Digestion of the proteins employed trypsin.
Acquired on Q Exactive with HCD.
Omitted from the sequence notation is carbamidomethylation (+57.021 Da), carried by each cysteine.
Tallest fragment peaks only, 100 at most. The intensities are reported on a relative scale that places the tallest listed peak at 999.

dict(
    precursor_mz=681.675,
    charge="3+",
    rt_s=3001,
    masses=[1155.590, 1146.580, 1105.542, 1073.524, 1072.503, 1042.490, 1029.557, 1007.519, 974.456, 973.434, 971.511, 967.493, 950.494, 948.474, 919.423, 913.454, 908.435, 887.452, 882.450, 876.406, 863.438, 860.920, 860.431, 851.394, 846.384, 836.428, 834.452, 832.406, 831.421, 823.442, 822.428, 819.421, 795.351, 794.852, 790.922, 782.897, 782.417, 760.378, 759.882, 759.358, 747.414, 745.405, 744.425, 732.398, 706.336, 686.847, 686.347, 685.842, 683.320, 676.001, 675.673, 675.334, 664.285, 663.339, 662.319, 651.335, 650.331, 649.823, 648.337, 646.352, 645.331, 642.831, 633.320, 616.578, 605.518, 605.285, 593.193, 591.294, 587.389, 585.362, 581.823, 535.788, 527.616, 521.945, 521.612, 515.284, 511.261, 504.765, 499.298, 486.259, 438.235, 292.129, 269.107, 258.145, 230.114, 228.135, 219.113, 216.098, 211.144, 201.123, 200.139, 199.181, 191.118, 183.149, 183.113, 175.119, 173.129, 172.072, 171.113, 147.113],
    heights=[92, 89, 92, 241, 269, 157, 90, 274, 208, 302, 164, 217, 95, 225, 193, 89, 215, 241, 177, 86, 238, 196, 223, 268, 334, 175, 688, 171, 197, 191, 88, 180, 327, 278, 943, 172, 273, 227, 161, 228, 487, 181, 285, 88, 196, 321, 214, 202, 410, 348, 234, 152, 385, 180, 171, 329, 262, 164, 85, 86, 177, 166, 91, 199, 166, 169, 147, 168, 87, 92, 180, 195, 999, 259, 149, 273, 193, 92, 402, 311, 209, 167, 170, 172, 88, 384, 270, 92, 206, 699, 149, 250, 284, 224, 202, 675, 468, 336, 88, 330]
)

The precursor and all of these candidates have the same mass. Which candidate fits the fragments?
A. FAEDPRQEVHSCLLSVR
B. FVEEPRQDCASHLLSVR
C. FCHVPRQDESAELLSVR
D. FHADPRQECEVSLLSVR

Choice A, FAEDPRQEVHSCLLSVR. The matched b and y ions number 13 for A, 3 for B, 4 for C and 3 for D.

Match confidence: 0.99
Fragment matches: y1 +R = 175.119, y5 = 587.389, y6 +C = 747.414, y7 +S = 834.452, y8 +H = 971.511, y8(2+) = 486.259, y9(2+) +V = 535.788, y13(2+) = 790.922, y16(2+) +AED = 948.474, b2 +FA = 219.113, b8 = 973.434, b9 +V = 1072.503, b10(2+) +H = 605.285, b15-18(2+) = 876.406, a2 = 191.118, prec-18(3+) = 675.673, prec-17(3+) = 676.001, int PRQE = 511.261